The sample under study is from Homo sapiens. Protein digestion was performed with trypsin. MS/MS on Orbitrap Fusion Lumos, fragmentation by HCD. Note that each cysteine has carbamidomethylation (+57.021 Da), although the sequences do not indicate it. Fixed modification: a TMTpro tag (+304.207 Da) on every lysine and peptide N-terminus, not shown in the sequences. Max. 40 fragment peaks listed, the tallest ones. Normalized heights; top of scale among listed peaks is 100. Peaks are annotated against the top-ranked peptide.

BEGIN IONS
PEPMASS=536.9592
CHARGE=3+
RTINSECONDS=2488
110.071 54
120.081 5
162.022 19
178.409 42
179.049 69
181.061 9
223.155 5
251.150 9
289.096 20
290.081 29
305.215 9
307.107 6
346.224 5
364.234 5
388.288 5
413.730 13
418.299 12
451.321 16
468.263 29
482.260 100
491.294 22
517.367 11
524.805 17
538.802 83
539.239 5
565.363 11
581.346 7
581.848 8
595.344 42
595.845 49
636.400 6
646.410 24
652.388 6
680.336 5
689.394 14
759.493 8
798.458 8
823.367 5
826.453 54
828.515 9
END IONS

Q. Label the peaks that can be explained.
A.
mz,ion
179.049,y_1 +C
307.107,y_2 +Q
491.294,b_1 +W
689.394,b_3 +PT
826.453,b_4 +H
413.730,b_4++
482.260,b_5++ +H
538.802,b_6++ +L
595.344,b_7++ +L
289.096,y_2-H2O
290.081,y_2-NH3
798.458,a_4
223.155,internal HL-CO
251.150,internal HL
364.234,internal HLL
110.071,imm. H
305.215,cleaved tag
595.845,b_7++ iso1

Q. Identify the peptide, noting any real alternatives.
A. WPTHHLLIQC
Posterior probability: 0.99

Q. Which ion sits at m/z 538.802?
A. At m/z 538.802: b_6++, corresponding to the first 6 residues (WPTHHL), charge 2+.

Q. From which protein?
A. Ferrochelatase, mitochondrial (FECH, P22830), residues 227 to 236.

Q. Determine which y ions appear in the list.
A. y1 and y2.